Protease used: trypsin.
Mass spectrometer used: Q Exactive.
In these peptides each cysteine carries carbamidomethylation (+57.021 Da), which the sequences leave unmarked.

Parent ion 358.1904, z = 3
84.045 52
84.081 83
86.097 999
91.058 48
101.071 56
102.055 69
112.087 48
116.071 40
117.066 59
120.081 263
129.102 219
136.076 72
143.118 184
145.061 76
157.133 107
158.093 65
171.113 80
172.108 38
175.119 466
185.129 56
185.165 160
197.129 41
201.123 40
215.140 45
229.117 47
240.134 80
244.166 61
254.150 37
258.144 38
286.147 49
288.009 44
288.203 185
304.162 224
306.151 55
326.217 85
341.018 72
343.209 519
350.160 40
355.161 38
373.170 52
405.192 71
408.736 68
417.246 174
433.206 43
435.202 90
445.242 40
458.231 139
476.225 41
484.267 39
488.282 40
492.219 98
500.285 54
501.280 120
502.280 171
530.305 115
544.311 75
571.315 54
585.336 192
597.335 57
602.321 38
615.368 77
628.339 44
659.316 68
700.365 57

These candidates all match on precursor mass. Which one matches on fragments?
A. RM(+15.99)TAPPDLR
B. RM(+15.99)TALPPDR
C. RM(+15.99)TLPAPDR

The answer is A.

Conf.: 99%
Annotated peaks: 86.097 -> L/I immonium; 175.119 -> y1; 288.203 -> y2; 405.192 -> b3; 158.093 -> y1-NH3; 597.335 -> y5; 500.285 -> y4; 112.087 -> R-NH3 immonium; 476.225 -> b4